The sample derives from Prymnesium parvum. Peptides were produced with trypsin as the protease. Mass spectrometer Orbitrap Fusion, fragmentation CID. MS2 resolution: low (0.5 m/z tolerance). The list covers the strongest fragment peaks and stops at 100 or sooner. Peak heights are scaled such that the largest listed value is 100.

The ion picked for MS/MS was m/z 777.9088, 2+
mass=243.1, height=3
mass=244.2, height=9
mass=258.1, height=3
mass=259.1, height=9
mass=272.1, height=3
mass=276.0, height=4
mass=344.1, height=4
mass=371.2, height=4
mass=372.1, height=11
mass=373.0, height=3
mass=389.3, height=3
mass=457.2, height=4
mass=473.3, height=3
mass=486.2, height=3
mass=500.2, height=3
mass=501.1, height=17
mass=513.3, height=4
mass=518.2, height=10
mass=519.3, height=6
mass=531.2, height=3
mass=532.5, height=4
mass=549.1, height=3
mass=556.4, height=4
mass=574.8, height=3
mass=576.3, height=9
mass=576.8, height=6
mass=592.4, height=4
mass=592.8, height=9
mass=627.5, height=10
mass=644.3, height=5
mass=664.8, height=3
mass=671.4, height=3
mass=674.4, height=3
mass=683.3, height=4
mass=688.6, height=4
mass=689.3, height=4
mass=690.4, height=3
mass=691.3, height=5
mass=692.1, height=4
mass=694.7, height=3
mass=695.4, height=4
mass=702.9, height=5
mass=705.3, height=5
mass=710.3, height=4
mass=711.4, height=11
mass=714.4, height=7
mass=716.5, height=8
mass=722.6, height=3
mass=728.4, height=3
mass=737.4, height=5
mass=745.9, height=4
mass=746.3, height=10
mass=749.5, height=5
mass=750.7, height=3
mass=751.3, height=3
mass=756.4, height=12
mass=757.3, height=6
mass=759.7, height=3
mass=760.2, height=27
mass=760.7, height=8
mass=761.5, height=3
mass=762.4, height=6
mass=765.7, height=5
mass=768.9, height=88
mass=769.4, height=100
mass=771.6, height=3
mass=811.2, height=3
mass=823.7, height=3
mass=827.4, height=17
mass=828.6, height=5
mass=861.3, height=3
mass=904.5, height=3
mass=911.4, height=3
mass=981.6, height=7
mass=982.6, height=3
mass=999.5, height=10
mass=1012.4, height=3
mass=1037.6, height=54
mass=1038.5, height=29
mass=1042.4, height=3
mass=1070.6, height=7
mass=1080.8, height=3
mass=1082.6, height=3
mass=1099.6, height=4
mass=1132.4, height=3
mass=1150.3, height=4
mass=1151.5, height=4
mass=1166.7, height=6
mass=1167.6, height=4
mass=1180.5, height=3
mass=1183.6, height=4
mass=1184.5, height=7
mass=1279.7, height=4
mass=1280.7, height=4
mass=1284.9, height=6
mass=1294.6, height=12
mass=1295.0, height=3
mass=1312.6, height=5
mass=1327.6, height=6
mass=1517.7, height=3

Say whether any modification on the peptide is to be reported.
Yes, oxidation on M2.

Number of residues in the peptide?
It has 14 residues.

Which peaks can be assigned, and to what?
m/z 244.2: y2
m/z 258.1: b2-H2O
m/z 259.1: b2-NH3
m/z 276.0: b2
m/z 371.2: b3-H2O
m/z 372.1: b3-NH3
m/z 373.0: b3-NH3 13C
m/z 389.3: b3
m/z 457.2: y4
m/z 500.2: b4-H2O
m/z 501.1: b4-NH3
m/z 518.2: b4
m/z 556.4: y5
m/z 627.5: y6
m/z 710.3: b6-H2O
m/z 711.4: b6-NH3
m/z 728.4: b6
m/z 756.4: y7
m/z 757.3: y7 13C
m/z 768.9: precursor-H2O++
m/z 827.4: y8
m/z 828.6: y8 13C
m/z 911.4: b8-NH3
m/z 999.5: b9
m/z 1037.6: y10
m/z 1038.5: y10 13C
m/z 1166.7: y11
m/z 1167.6: y11 13C
m/z 1279.7: y12
m/z 1294.6: b12-NH3

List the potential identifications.
QM[+15.9949]IEPIAEAVNVPK (confidence 99%)